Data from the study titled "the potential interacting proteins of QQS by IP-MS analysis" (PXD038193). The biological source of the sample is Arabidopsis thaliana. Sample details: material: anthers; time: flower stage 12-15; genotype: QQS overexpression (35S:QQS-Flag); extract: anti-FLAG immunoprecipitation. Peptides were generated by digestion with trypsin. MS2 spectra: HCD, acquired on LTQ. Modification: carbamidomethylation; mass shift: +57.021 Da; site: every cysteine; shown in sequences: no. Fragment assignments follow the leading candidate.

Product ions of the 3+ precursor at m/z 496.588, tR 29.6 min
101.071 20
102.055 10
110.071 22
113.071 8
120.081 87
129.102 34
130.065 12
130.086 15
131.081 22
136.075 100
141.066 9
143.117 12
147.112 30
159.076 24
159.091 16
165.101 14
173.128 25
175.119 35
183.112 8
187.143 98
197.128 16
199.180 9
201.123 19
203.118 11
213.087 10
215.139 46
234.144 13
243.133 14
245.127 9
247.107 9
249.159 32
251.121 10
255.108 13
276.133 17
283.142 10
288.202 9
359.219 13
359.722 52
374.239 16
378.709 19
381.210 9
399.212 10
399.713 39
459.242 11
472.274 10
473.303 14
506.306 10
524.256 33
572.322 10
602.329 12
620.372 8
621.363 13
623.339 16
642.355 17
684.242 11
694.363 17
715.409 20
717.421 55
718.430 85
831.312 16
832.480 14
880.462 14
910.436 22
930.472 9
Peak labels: 102.06: E immonium | 110.07: H immonium | 136.08: Y immonium | 175.12: y(1) | 187.14: a(2) | 197.13: b(2)-H2O | 215.14: b(2) | 524.26: y(4) | 694.36: y(6) | 910.44: y(8)
Matches:
1) TIYSISEGLPHDR (prob. 90%)
Intensity explained: 28%
Bond coverage: 5 of 12
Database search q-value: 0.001
Measured neutral mass: 1486.742 Da
Order taken from the database: T1-I2, Y3-I5, S6-E7, G8-L9, P10-D12